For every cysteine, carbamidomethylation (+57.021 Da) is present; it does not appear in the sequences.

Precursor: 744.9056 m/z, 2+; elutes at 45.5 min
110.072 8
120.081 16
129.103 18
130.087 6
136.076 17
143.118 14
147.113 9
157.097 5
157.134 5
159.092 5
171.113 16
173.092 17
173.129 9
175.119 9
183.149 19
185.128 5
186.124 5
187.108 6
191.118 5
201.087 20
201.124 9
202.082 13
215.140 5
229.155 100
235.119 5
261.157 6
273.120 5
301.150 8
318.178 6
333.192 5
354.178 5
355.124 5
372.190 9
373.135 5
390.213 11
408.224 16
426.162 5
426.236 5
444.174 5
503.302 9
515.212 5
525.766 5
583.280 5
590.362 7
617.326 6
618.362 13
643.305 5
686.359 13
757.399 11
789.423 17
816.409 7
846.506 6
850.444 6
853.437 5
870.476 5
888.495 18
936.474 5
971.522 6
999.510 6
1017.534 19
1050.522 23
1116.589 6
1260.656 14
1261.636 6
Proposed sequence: AEGDAAKPPVNPIPL
Certainty: 99%
Modifications: none
Elemental formula: C67H109N17O21
Calculated monoisotopic mass: 1487.7984 Da
Mass error: -1.2 ppm
Matched intensity: 37%
Specificity: one end was not made by the enzyme
Order not fixed by the main ion series: A1-E2, G3-D4, P8-V10, P12-I13, P14-L15
Fragment assignments:
m/z 229.16: y2
m/z 1050.52: b11
m/z 201.09: b2
m/z 173.09: a2
m/z 408.22: internal PPVN
m/z 1260.66: b13
m/z 618.36: internal PPVNPI
m/z 846.51: y8
m/z 515.21: b6
m/z 444.17: b5
m/z 426.16: b5-H2O
m/z 936.47: b10
m/z 525.77: b11^2+
m/z 643.31: b7
m/z 373.14: b4
m/z 355.12: b4-H2O

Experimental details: Protein cleavage by trypsin. Fragmentation = HCD.